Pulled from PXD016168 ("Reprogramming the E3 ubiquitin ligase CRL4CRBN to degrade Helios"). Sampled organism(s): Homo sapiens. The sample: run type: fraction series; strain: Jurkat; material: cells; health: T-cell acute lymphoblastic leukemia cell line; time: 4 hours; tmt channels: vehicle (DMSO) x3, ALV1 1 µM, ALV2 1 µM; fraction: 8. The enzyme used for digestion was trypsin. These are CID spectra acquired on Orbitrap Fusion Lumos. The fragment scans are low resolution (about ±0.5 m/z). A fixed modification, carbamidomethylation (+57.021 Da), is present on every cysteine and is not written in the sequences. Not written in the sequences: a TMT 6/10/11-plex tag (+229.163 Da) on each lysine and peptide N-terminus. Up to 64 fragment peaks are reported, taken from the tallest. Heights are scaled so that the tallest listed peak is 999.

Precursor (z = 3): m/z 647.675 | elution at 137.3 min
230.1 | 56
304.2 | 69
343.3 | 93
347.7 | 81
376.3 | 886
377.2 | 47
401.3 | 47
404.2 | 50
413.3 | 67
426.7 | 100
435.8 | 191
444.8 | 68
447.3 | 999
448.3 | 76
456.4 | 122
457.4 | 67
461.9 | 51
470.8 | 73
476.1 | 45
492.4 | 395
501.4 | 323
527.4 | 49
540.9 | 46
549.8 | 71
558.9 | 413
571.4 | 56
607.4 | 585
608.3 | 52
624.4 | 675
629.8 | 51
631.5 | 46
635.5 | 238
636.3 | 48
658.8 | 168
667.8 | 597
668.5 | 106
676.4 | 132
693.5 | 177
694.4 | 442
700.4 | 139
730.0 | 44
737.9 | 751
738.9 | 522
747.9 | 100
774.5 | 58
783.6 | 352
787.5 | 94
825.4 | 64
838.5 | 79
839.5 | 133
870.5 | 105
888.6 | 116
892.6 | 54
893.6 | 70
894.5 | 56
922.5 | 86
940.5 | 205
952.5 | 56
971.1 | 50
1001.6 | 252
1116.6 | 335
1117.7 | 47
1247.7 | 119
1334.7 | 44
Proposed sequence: IDLESTIDMSCAK (prob. 99%)
Mods: only the fixed ones; Theoretical neutral mass: 1940.0000 Da; Share of listed intensity explained: 74%; Backbone bonds with an ion: 11 of 12; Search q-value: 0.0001; From protein: Prolyl 3-hydroxylase OGFOD1 (OGFOD1, Q8N543); Order taken from the database: D2-L3
Peak identities: 304.2 y3++; 343.3 b1; 347.7 y4++; 376.3 y1; 377.2 y1 isotope; 413.3 y5++; 435.8 b6-H2O++; 444.8 b6++; 447.3 y2; 448.3 y2 isotope; 461.9 y6-H2O++; 470.8 y6++; 492.4 b7-H2O++; 501.4 b7++; 527.4 y7++; 549.8 b8-H2O++; 558.9 b8++; 571.4 b3; 607.4 y3; 608.3 y3 isotope; 624.4 b9++; 658.8 b10-H2O++; 667.8 b10++; 676.4 y4-H2O; 694.4 y4; 700.4 b4; 747.9 b11++; 774.5 b12-H2O++; 783.6 b12++; 787.5 b5; 825.4 y5; 870.5 b6-H2O; 888.6 b6; 922.5 y6-H2O; 940.5 y6; 1001.6 b7; 1116.6 b8; 1117.7 b8 isotope; 1247.7 b9; 1334.7 b10